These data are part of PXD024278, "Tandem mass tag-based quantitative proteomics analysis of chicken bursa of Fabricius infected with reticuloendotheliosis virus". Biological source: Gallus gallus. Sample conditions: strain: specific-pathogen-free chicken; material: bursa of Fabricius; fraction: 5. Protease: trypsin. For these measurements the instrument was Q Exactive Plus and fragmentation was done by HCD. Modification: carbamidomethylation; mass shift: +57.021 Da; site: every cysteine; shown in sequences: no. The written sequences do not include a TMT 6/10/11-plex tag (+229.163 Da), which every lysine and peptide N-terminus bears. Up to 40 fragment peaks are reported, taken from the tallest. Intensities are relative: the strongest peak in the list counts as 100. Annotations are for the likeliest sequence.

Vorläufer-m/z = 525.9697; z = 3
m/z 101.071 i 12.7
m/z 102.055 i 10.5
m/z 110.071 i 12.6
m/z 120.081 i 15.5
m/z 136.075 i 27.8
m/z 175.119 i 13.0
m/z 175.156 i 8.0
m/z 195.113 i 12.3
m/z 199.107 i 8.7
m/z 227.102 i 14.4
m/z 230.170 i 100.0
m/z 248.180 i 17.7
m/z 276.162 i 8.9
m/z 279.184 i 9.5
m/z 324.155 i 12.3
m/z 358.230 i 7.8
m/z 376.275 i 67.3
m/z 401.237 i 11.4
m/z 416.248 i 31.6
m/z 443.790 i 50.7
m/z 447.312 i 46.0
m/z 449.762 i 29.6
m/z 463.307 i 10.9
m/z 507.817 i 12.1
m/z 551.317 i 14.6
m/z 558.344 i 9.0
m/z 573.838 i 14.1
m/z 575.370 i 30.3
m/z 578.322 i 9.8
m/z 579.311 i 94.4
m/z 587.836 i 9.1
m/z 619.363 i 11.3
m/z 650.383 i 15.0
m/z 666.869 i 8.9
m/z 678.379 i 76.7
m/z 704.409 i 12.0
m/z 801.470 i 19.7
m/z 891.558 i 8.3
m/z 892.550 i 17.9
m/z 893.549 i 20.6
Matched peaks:
* 376.275 = y(1) +K
* 447.312 = y(2) +A
* 575.370 = y(3) +Q
* 704.409 = y(4) +E
* 801.470 = y(5) +P
* 401.237 = y(5) 2+
* 449.762 = y(6) 2+ +P
* 416.248 = b(1) +W
* 579.311 = b(2) +Y
* 678.379 = b(3) +V
* 558.344 = y(3)-NH3
* 551.317 = a(2)
* 650.383 = a(3)
* 195.113 = internal-PP
* 199.107 = internal-PE-CO
* 227.102 = internal-PE
* 324.155 = internal-PPE
* 101.071 = immonium Q
* 102.055 = immonium E
* 136.075 = immonium Y
* 230.170 = tag ion
Rank 1: WYVPPEQAK, probability 99%
Precursor error: +0.6 ppm
Explained intensity: 71%
Bond coverage: 8 of 8
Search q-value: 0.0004
From protein: Arf-GAP domain and FG repeat-containing protein 1 (AGFG1, A0A1D5P882)
Residues: 126-134
Organism: Gallus gallus
Neutral mass: 1574.887 Da
Order not fixed by the main ion series: none